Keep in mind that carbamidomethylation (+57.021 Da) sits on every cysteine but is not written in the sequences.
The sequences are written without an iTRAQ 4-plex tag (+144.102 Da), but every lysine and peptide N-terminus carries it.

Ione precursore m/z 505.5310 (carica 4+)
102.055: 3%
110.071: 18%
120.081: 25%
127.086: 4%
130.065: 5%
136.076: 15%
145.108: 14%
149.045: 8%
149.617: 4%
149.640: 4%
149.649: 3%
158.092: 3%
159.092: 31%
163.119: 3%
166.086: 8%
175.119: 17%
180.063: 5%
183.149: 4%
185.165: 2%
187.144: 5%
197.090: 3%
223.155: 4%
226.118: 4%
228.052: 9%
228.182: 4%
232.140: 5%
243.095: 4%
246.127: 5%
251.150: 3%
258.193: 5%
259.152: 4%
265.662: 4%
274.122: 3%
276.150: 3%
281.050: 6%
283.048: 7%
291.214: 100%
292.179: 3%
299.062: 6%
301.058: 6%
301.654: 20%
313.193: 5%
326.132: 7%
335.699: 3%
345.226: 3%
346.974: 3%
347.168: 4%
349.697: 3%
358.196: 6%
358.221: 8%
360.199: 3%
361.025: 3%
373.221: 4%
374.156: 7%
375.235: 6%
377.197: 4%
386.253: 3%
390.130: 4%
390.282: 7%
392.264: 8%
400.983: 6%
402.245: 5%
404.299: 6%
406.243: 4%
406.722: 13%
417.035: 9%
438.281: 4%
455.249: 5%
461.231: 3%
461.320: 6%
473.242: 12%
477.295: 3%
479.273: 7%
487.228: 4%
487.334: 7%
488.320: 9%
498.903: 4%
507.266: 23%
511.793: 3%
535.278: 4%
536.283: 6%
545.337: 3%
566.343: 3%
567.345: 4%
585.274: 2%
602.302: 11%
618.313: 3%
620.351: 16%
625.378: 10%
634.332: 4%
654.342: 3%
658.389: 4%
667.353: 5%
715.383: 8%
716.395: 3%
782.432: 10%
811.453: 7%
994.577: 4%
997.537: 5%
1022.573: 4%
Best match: REGDLPPLWWHIVTR
ID confidence: 99%
PTMs: only the fixed ones
Chemical formula: C92[13C]3H143N26[15N]O22
Theoretical neutral mass: 2018.0972 Da
Cleavages seen: 10 of 14
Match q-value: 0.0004
Stretches of unproven order: R1-D4, V13-T14
Explained peaks:
- 102.055: E immonium
- 110.071: H immonium
- 145.108: whole tag
- 158.092: y1-NH3+
- 159.092: W immonium
- 175.119: y1+
- 301.654: b4++
- 313.193: y5++
- 358.196: b5++
- 375.235: y3+
- 406.722: b6++
- 455.249: b7++
- 488.320: y4+
- 511.793: b8++
- 585.274: b4-NH3+
- 602.302: b4+
- 625.378: y5+
- 715.383: b5+
- 811.453: y6+
- 994.577: a8+
- 997.537: y7+
- 1022.573: b8+

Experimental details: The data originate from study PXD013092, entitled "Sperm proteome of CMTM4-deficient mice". The sample was obtained from Mus musculus. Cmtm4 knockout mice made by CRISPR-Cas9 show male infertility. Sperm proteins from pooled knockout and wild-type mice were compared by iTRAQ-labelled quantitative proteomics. enzyme=trypsin. MS used: Q Exactive.